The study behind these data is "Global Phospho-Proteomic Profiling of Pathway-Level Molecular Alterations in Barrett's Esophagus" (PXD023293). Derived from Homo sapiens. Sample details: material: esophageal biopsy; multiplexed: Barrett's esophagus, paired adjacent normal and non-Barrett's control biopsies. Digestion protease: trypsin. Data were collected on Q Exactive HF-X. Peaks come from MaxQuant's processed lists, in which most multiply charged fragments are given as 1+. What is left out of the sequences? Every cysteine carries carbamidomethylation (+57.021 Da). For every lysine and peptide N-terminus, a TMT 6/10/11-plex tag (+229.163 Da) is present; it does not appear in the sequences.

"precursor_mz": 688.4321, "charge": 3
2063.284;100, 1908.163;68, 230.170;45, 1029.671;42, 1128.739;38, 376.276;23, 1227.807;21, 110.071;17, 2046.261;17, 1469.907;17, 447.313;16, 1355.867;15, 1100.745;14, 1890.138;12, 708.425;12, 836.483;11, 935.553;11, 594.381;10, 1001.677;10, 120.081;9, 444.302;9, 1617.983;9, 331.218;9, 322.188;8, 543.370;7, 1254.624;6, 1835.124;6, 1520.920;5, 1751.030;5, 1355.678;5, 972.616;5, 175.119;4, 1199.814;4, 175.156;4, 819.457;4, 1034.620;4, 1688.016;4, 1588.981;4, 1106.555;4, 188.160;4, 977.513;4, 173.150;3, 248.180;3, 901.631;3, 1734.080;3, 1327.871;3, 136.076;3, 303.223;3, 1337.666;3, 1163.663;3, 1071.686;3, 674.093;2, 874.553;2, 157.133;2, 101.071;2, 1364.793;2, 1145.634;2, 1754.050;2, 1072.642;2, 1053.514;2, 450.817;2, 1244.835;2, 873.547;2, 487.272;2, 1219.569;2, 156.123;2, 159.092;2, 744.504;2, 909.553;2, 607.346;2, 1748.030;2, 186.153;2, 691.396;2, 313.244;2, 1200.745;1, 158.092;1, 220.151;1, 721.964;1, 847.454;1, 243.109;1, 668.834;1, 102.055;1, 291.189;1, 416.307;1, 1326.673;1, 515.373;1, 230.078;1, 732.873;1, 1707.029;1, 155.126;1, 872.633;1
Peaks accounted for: 376.276 [y1 +K], 447.313 [y2 +A], 594.381 [y3 +F], 708.425 [y4 +N], 836.483 [y5 +Q], 935.553 [y6 +V], 1034.620 [y7 +V], 1163.663 [y8 +E], 1520.920 [y9 +K], 331.218 [b1 +T], 444.302 [b2 +L], 543.370 [b3 +V], 450.817 [b4++ +K], 1029.671 [b5 +E], 1128.739 [b6 +V], 1227.807 [b7 +V], 1355.867 [b8 +Q], 1469.907 [b9 +N], 1688.016 [b11 +FA], 691.396 [y4-NH3], 819.457 [y5-NH3], 303.223 [a1], 416.307 [a2], 515.373 [a3], 1001.677 [a5], 1100.745 [a6], 1199.814 [a7], 1327.871 [a8], 2063.284 [prec], 101.071 [immonium Q], 102.055 [immonium E], 120.081 [immonium F], 230.170 [whole tag]
Peptide call: TLVKEVVQNFAK (99%)
Mass error: -0.7 ppm
Intensity explained: 64%
Protein: Coactosin-like protein (COTL1, Q14019)
Protein positions: 99-110
Species: Homo sapiens
Residues whose order the peaks leave open: none